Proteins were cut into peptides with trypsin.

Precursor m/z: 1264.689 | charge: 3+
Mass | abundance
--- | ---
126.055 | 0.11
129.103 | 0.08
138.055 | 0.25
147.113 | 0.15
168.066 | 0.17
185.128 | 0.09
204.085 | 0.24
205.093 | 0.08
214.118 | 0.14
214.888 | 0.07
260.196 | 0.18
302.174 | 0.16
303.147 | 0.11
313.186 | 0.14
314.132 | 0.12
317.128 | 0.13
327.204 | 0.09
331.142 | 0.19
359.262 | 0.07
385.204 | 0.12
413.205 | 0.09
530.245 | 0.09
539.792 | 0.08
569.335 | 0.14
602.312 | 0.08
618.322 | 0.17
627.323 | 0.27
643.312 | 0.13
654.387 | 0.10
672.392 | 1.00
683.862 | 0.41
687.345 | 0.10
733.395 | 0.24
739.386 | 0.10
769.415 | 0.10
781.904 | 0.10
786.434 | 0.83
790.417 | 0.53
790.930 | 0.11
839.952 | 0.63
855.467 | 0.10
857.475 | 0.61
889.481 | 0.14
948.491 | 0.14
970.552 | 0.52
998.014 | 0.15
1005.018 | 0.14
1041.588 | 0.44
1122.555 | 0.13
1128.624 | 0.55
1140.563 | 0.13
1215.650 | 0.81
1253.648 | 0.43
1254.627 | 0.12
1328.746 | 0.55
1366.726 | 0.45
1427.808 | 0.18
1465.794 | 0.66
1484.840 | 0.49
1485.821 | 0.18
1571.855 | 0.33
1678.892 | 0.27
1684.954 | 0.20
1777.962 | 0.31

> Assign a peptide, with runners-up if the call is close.
LAVERPEDETLLVNVVC[Carbamidomethyl]GILSGVISSAIANPTDVLK (confidence 0.99)

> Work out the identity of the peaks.
147.113  y1
260.196  y2
359.262  y3
672.392  y6
786.434  y7
857.475  y8
970.552  y9
1041.588  y10
1128.624  y11
1215.650  y12
1328.746  y13
1427.808  y14
1484.840  y15
1571.855  y16
1684.954  y17
185.128  b2
569.335  b5
1140.563  b10
1253.648  b11
627.323  b11²⁺
1366.726  b12
683.862  b12²⁺
1465.794  b13
733.395  b13²⁺
790.417  b14²⁺
1678.892  b15
839.952  b15²⁺
1777.962  b16
889.481  b16²⁺
998.014  b18²⁺
129.103  y1-H2O
654.387  y6-H2O
769.415  y7-NH3
385.204  y7-NH3²⁺
1122.555  b10-H2O
618.322  b11-H2O²⁺
781.904  b14-NH3²⁺
214.118  int. VN
313.186  int. VNV
314.132  int. PTD
317.128  int. VC[Carbamidomethyl]G
327.204  int. LVN
331.142  int. C[Carbamidomethyl]GI
413.205  int. PTDV

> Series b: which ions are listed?
b2, b5, b10, b11, b12, b13, b14, b15, b16 and b18.

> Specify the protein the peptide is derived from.
Kidney mitochondrial carrier protein 1 (Slc25a30, Q9CR58), residues 96 to 131.